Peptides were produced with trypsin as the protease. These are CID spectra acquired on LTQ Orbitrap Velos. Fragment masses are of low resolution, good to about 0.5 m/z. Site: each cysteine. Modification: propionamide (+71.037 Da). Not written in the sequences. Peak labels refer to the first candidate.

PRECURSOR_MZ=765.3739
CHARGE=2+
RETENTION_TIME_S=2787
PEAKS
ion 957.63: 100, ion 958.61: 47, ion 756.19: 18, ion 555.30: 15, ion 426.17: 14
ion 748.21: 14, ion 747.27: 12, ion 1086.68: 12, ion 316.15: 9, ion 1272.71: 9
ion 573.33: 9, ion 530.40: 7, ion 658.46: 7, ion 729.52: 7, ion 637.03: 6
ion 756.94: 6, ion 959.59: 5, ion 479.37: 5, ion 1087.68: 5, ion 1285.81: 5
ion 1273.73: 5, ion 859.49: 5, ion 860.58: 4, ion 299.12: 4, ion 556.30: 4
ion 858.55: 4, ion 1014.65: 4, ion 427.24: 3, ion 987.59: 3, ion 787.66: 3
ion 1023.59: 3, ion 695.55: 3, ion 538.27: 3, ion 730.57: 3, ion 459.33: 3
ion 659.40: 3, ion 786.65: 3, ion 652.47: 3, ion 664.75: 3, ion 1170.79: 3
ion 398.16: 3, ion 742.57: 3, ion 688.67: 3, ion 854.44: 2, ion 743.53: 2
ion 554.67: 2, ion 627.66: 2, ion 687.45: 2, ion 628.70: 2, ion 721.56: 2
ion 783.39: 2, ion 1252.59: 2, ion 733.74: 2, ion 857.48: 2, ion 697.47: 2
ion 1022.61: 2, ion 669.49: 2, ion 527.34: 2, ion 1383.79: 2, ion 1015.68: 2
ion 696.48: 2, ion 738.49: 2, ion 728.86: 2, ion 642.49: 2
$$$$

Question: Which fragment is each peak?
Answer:
y4	459.33
y5	530.40
y6	658.46
y7	729.52
y9	957.63
y9^2+	479.37
y10	1086.68
y11	1272.71
y11^2+	637.03
b4	573.33
b3-H2O	426.17
b4-H2O	555.30
b5-H2O	652.47
b6-H2O	783.39
b7-H2O	854.44
b11-H2O	1252.59
precursor-H2O^2+	756.19
y6 iso1	659.40
y7 iso1	730.57
y9 iso1	958.61
y10 iso1	1087.68
y11 iso1	1273.73

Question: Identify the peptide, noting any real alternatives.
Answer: EQWEPMAQAQALK [near certain, 99%]

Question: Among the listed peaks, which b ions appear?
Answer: b4.

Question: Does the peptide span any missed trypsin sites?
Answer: No, none.